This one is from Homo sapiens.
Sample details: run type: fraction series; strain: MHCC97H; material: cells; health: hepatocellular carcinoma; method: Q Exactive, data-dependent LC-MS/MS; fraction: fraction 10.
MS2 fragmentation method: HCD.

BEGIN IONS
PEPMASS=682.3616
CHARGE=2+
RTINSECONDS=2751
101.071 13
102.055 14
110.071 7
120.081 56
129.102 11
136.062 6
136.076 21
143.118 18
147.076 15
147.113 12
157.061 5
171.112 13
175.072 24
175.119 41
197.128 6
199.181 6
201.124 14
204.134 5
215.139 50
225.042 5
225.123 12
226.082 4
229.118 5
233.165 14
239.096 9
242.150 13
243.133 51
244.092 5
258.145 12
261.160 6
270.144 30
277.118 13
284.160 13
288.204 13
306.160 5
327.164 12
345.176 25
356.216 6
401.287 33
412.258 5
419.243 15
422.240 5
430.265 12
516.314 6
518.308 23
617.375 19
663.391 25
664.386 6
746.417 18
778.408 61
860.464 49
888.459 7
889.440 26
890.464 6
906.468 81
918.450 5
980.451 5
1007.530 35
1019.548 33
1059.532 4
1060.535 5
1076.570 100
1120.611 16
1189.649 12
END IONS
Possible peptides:
* SSLGLQDFDLLR	99%
Matched intensity: 56%; Cleavages seen: 9 of 11; Species: Homo sapiens; Observed mass: 1362.709 Da; Order not shown by the fragments: D7-F8
Assigned peaks:
- y1, 175.12
- y2, 288.20
- y3, 401.29
- y4, 516.31
- y6, 778.41
- y7, 906.47
- y8, 1019.55
- y9, 1076.57
- y10, 1189.65
- b2, 175.07
- b4, 345.18
- y7-H2O, 888.46
- y7-NH3, 889.44
- b2-H2O, 157.06
- b3-H2O, 270.14
- b4-H2O, 327.16
- a2, 147.08
- internal LG-CO, 143.12
- internal LG, 171.11
- internal SL, 201.12
- internal DL, 229.12
- internal LQ, 242.15
- internal QD, 244.09
- internal SLG, 258.15
- internal LGLQ, 412.26
- immonium Q, 101.07
- immonium F, 120.08
Another precursor seems to contribute: ELLFNEVVIMR, charge 2, m/z 681.88; its peaks: b2 243.13, y2 306.16, b3 356.22, y3 419.24, y4 518.31, y5 617.38, y7 860.46, y8 1007.53, y9 1120.61